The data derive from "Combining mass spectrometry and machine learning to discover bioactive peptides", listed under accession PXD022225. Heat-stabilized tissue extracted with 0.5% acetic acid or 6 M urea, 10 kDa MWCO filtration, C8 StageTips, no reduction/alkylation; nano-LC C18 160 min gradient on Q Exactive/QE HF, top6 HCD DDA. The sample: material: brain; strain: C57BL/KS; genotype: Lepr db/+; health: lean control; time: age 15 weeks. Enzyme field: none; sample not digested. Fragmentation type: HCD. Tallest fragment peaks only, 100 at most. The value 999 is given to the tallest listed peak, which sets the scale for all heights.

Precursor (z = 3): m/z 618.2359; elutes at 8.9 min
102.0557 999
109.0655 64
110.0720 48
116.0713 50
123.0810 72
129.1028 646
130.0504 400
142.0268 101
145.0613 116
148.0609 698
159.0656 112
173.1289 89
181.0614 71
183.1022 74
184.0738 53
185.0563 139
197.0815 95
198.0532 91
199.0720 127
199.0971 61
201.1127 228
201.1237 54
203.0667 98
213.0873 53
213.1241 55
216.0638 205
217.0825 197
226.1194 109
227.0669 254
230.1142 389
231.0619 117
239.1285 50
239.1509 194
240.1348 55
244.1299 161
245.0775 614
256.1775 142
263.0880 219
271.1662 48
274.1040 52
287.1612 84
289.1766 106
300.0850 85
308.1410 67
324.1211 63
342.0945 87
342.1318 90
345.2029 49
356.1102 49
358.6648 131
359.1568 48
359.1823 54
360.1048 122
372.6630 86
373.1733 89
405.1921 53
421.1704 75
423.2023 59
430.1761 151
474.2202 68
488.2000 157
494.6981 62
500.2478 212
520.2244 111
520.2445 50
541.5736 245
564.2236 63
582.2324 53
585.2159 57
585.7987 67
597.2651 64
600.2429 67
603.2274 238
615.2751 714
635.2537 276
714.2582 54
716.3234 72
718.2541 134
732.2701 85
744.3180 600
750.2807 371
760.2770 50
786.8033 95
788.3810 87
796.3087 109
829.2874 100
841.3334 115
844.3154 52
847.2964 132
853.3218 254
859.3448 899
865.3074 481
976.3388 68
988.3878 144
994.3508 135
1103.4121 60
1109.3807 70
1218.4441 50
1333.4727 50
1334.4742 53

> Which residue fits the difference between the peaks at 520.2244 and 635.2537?
The residue mass of aspartate (D) is 115.0269, which matches the gap of 115.0293.

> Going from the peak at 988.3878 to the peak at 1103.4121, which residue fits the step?
The gap amounts to 115.0243; the matching residue is aspartate (D) at residue mass 115.0269.

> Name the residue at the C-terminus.
E, that is, glutamate.

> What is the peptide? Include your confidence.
{"VREDDEDEDDDKEDE": "very strong"}

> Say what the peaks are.
102.0557 (immonium E), 130.0504 (y1-18), 148.0609 (y1), 203.0667 (internal DD-28), 231.0619 (internal DD), 239.1509 (b2-17), 244.1299 (internal DK), 245.0775 (y2-18), 256.1775 (b2), 263.0880 (y2), 308.1410 (b5(2+)), 342.0945 (internal EDD-18), 359.1568 (internal DDK), 360.1048 (internal EDD), 372.6630 (b6(2+)), 373.1733 (internal DKE), 421.1704 (b7-18(2+)), 430.1761 (b7(2+)), 488.2000 (internal DDKE), 494.6981 (b8(2+)), 500.2478 (b4), 520.2244 (y4), 585.2159 (y14(3+)), 597.2651 (b5-18), 615.2751 (b5), 635.2537 (y5), 716.3234 (a6), 732.2701 (y6-18), 744.3180 (b6), 750.2807 (y6), 786.8033 (b13-18(2+)), 841.3334 (b7-18), 844.3154 (b14-18(2+)), 847.2964 (y7-18), 853.3218 (b14(2+)), 859.3448 (b7), 865.3074 (y7), 976.3388 (y8-18), 988.3878 (b8), 994.3508 (y8), 1103.4121 (b9), 1109.3807 (y9), 1218.4441 (b10), 1333.4727 (b11), 1334.4742 (b11 iso1)